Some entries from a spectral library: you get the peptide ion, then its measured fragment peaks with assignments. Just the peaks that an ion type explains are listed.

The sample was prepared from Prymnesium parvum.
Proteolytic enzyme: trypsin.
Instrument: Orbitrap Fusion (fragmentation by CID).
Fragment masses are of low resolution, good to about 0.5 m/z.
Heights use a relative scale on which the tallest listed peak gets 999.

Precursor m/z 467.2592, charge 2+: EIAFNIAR
* 175.2  105 [y1]
* 215.2  142 [a2]
* 225.1  50 [b2-H2O]
* 243.1  99 [b2]
* 246.2  504 [y2]
* 296.2  151 [b3-H2O]
* 346.2  246 [y6++]
* 359.2  211 [y3]
* 443.2  491 [b4-H2O]
* 456.3  46 [y4-NH3]
* 458.3  999 [precursor-H2O++]
* 473.3  835 [y4]
* 557.3  123 [b5-H2O]
* 603.3  33 [y5-NH3]
* 620.3  247 [y5]
* 670.4  424 [b6-H2O]
* 688.5  23 [b6]
* 691.5  415 [y6]
* 741.4  86 [b7-H2O]
Est. probability: 0.99